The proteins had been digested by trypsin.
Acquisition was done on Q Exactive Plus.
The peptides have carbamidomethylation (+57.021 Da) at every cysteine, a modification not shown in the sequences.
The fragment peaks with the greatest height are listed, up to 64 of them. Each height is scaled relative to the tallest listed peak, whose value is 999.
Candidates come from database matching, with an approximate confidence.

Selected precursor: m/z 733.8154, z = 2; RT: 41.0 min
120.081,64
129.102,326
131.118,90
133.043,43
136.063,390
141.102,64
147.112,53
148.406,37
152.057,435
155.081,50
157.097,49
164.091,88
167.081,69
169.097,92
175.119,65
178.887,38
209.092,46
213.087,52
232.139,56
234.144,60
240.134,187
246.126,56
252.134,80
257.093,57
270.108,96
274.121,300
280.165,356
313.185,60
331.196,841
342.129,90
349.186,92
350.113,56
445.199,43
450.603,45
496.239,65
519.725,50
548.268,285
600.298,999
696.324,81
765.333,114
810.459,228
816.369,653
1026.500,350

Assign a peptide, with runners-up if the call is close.
LCS(ph)PLSEPGDPSK 0.99

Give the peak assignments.
mz,ion
147.112,y1
234.144,y2
331.196,y3
600.298,y6
816.369,y8
1026.500,y10
274.121,b2
129.102,y1-H2O
313.185,y3-H2O
548.268,y11-H3PO4++
246.126,a2
155.081,int PG
213.087,int DP
270.108,int PGD
133.043,immonium C(cam)

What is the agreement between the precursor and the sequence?
The theoretical value, m/z 733.8153, yields a relative error of +0.2 ppm.

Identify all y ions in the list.
y1, y2, y3, y6, y8 and y10.

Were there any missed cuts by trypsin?
No.

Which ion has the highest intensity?
The signal at m/z 600.298 corresponds to y6, namely the last 6 residues (PGDPSK), charge 1+.